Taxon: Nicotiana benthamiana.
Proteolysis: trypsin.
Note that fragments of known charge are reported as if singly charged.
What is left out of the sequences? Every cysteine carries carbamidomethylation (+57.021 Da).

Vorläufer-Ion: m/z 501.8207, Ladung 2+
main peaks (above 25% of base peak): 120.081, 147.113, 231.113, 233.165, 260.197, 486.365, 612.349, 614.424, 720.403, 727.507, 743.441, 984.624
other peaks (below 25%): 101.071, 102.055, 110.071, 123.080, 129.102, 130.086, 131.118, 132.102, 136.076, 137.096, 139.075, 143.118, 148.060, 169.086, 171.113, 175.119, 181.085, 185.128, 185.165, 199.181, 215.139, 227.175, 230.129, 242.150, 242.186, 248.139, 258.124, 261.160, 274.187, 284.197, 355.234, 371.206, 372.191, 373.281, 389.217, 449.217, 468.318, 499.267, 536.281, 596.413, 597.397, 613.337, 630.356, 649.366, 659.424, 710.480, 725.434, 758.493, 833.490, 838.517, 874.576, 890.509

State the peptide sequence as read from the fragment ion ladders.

The 2+ precursor at m/z 501.8207 corresponds to a neutral mass of 1001.627 Da.

y series, C-terminal end first, starting from the mass of water plus a proton (19.018):
y1 147.113: +128.095 = K
y2 260.197: +113.084 = L/I
y3 373.281: +113.084 = L/I
y4 486.365: +113.084 = L/I
y5 614.424: +128.059 = Q
y6 727.507: +113.083 = L/I
y7 874.576: +147.069 = F
Last y ion to MH+: 128.06 = Q

b ladder, read from the N-terminal end, beginning with a proton (1.007):
b ion 389.217: +388.210 = a gap that this step does not resolve
b ion 630.356: +241.139 = possibly L/I + Q (order not shown)
b ion 743.441: +113.085 = L/I
End of the b ladder to MH+ - H2O: 241.18 = possibly K + L/I (order not shown)

For the matched peptide, QFLQLILK, the calculated mass is 1001.627 Da. The steps do not tell L from I, so the letters chosen there are not shown by the ladders.

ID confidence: 99%
Annotated peaks:
743.441 → b6
727.507 → y6
147.113 → y1
260.197 → y2
120.081 → immonium F
614.424 → y5
486.365 → y4
233.165 → int(FL-CO)
612.349 → b5-H2O
725.434 → b6-H2O
130.086 → y1-NH3
129.102 → y1-H2O
355.234 → int(LQL)
597.397 → y5-NH3
630.356 → b5
242.150 → int(LQ)
101.071 → a1
373.281 → y3
248.139 → a2
613.337 → b5-NH3
261.160 → int(FL)
372.191 → b3-NH3
499.267 → b4-H2O
389.217 → b3
874.576 → y7
468.318 → int(LQLI)
838.517 → b7-H2O
258.124 → b2-H2O
710.480 → y6-NH3
199.181 → int(LI-CO)
227.175 → int(LI)
242.186 → y2-H2O
371.206 → b3-H2O